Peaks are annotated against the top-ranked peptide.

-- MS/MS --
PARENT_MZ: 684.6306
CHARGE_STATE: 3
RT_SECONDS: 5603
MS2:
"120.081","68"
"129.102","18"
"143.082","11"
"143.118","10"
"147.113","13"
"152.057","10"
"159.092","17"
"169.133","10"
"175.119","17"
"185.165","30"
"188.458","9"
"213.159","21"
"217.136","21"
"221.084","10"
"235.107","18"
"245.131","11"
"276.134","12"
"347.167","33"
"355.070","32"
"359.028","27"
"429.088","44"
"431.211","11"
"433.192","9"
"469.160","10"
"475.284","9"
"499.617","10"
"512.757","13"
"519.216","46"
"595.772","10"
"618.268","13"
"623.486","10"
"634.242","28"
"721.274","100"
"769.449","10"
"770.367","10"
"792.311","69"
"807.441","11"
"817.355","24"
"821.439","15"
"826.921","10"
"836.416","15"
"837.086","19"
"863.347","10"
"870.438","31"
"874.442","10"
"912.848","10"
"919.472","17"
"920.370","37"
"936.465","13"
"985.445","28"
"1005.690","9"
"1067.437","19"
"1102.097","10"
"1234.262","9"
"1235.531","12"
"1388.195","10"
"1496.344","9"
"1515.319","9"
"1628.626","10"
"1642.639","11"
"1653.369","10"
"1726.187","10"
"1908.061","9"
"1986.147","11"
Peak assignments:
  175.119 y1
  347.167 y3
  519.216 y5
  634.242 y6
  721.274 y7
  792.311 y8
  863.347 y9
  920.370 y10
  1067.437 y11
  1235.531 y13
  618.268 y13^2
  245.131 b2
  431.211 b3
  817.355 b7
  985.445 b9
  217.136 a2
  143.082 int(AA)
  276.134 int(AFG)
  120.081 imm F
  159.092 imm W
Candidate peptides:
1) IMWADEAPAFGAASDGDGDR (high)
PTMs: none; Formula: C87H126N24O32S; Calculated mass: 2050.8691 Da; Backbone bonds with an ion: 12 of 19; Organism: Chlamydomonas reinhardtii; Neutral mass: 2050.870 Da

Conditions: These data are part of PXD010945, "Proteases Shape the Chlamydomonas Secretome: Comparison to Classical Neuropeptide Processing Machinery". The biological material was derived from Chlamydomonas reinhardtii. Sample details: material: soluble secretome of mating gametes; extract: SDS-PAGE gel slice, tryptic digest. The proteins were cleaved with trypsin. Mass spectrometer: Orbitrap Fusion.